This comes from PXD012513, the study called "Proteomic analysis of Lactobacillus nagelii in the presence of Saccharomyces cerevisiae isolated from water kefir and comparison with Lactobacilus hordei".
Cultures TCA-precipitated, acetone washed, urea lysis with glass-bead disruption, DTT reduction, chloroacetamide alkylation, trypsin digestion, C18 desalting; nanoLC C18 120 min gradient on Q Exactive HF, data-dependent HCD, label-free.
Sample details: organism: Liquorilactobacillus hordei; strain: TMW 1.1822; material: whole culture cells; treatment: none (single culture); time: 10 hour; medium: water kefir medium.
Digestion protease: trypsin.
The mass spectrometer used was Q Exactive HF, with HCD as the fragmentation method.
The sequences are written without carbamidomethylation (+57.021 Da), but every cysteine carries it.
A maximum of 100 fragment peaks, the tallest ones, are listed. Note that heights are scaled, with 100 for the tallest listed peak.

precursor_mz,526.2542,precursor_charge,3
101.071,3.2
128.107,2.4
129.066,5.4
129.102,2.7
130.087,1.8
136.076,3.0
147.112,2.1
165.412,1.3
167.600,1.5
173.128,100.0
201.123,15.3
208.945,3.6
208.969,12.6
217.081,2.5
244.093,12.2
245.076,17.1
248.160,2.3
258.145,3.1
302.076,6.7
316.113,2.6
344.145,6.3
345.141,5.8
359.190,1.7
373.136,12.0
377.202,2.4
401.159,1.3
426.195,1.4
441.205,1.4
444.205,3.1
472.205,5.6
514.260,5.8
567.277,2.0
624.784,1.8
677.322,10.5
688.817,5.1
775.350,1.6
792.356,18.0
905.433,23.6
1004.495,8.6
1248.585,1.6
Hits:
#1 SLGADEVIDYHETK (secure)
PTMs: none; Molecular formula: C68H105N17O26; Mass error: -0.6 ppm; Explained intensity: 86%; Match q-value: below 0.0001; Species: Liquorilactobacillus hordei
Fragment annotation: {"101.071": "int(GA-CO)", "129.066": "int(GA)", "129.102": "y1-H2O", "130.087": "y1-NH3", "136.076": "imm(Y)", "147.112": "y1", "173.128": "a2", "201.123": "b2", "217.081": "int(DE-CO)", "244.093": "int(GAD)", "245.076": "int(DE)", "248.160": "y2", "258.145": "b3", "316.113": "int(ADE)", "344.145": "int(DEV)", "359.190": "y3-H2O", "373.136": "int(GADE)", "377.202": "y3", "426.195": "b5-H2O", "444.205": "b5", "514.260": "y4", "567.277": "y9(2+)", "624.784": "y10(2+)", "677.322": "y5", "688.817": "y12(2+)", "792.356": "y6", "905.433": "y7", "1004.495": "y8", "1248.585": "y10"}